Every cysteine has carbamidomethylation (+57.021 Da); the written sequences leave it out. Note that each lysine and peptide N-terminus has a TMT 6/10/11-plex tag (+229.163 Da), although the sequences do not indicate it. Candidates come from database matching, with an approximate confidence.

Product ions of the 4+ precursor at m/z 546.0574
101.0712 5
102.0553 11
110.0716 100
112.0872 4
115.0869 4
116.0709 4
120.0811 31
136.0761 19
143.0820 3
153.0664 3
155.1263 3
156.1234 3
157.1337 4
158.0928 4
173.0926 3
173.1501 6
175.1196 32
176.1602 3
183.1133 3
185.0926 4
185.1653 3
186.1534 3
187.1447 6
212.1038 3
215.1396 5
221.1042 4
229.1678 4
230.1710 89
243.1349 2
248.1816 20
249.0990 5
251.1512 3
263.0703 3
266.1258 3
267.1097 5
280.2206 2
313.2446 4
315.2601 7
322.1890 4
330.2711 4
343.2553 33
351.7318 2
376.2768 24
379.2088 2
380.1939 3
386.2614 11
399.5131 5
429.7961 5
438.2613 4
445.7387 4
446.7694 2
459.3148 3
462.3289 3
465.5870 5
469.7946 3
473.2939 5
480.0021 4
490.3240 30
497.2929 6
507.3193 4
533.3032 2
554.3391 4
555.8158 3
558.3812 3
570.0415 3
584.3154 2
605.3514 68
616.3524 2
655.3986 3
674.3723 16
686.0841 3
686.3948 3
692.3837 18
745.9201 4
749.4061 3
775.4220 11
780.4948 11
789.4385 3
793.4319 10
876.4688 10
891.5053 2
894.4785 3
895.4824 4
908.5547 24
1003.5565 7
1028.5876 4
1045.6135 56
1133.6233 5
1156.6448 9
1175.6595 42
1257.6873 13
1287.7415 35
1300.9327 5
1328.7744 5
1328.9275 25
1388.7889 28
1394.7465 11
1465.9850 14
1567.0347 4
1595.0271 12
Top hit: LFDSTTLEHQKTFR [99%]
Modified residues: only the fixed ones | Molecular formula: C93[13C]8H159N23[15N]2O28 | Theoretical neutral mass: 2180.1995 Da | Share of listed intensity explained: 64% | Backbone bonds with an ion: 11 of 13 | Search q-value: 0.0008 | Protein's organism: Homo sapiens | Measured neutral mass: 2180.200 Da | Order taken from the database: L7-E8, K11-T12
Annotated peaks:
101.07 → imm. Q
102.06 → imm. E
110.07 → imm. H
112.09 → imm. R-NH3
120.08 → imm. F
158.09 → y1-NH3
175.12 → y1
187.14 → int(TL-CO)
215.14 → int(TL)
230.17 → cleaved tag
243.13 → int(LE)
249.10 → int(EH-H2O)
266.13 → int(HQ)
267.11 → int(EH)
315.26 → a1
322.19 → y2
343.26 → b1
380.19 → int(LEH)
459.31 → int(KT)
462.33 → a2
490.32 → b2
605.35 → b3
674.37 → b4-H2O
692.38 → b4
775.42 → b5-H2O
780.49 → y4
793.43 → b5
876.47 → b6-H2O
894.48 → b6
908.55 → y5
1028.59 → y6-NH3
1045.61 → y6
1156.64 → y7-H2O
1287.74 → y8
1388.79 → y9

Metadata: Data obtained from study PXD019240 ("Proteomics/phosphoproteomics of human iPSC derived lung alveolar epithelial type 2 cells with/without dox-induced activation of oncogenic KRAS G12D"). The sample material stems from Homo sapiens. Conditions of this sample: strain: iPSC line with NKX2-1 GFP and SFTPC tdTomato reporters; material: iPSC-derived alveolar epithelial type 2 cells; genotype: doxycycline-inducible KRAS G12D in AAVS1; extract: whole proteome; tmt mix: doxycycline vs vehicle. Peptides were produced with trypsin as the protease. For these measurements the instrument was Q Exactive HF-X. Fragment peaks have been charge-reduced to 1+ wherever their charge could be determined.